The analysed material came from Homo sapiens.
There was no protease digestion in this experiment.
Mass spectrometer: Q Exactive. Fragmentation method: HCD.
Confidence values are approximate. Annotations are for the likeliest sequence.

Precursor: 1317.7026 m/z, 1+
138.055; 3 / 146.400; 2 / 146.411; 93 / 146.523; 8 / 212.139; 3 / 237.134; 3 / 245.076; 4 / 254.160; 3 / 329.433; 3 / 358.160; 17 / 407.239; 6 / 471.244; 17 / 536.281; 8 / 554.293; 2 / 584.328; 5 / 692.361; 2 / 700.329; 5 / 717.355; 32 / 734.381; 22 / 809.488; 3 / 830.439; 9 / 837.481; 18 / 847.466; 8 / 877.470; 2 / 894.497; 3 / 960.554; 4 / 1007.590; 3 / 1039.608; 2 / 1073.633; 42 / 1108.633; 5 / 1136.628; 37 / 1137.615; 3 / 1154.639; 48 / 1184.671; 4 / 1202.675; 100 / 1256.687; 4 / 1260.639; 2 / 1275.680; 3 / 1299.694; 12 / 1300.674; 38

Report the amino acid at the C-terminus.
Y = tyrosine.

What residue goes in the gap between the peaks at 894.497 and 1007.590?
That is a gap of 113.093, so it matches leucine or isoleucine (L/I) (residue mass 113.084).

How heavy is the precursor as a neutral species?
Computed: 1316.695 Da. Method: (m/z − 1.00728) × 1.

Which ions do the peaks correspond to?
734.381 y6; 847.466 y7 +L; 960.554 y8 +I; 1073.633 y9 +I; 1202.675 y10 +E; 245.076 b2 +DE; 358.160 b3 +I; 471.244 b4 +I; 584.328 b5 +L; 837.481 b7 +PR; 894.497 b8 +G; 1007.590 b9 +L; 1136.628 b10 +E; 717.355 y6-NH3; 830.439 y7-NH3; 1184.671 y10-H2O; 877.470 b8-NH3; 809.488 a7; 1108.633 a10; 1299.694 precursor-H2O; 1300.674 precursor-NH3; 254.160 internal PR

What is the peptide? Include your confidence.
DEIILPRGLEY - high, 99%

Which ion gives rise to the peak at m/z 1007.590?
What appears at m/z 1007.590 is b9, namely the first 9 residues (DEIILPRGL), charge 1+.